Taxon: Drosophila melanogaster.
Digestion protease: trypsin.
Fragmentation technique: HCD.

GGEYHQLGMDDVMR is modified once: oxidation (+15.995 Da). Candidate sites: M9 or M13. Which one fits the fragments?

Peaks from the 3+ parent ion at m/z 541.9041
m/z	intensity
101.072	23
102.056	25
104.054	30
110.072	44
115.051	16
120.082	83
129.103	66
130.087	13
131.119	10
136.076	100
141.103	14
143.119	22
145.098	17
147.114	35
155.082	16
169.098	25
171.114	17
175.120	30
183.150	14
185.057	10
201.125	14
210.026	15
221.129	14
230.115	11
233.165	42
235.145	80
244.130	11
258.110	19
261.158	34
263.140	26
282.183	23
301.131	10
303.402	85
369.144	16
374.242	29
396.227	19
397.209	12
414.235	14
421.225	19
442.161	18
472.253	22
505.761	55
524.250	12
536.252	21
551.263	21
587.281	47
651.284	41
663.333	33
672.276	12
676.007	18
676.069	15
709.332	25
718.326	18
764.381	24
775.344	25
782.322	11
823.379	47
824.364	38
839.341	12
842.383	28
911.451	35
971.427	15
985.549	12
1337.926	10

Checked against y3 at 421.225, y4 at 536.252 and y5 at 651.284: M13 fits, no fit for M9. Result: site M13, GGEYHQLGMDDVM(+15.99)R.

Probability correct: 0.99
Marked peaks: 175.120 y1; 421.225 y3; 536.252 y4; 651.284 y5; 782.322 y6; 839.341 y7; 115.051 b2; 672.276 b6; 842.383 b8; 472.253 y4-CH4SO; 587.281 y5-CH4SO; 718.326 y6-CH4SO; 775.344 y7-CH4SO; 101.072 Imm-Q; 102.056 Imm-E; 104.054 Imm-M; 110.072 Imm-H; 136.076 Imm-Y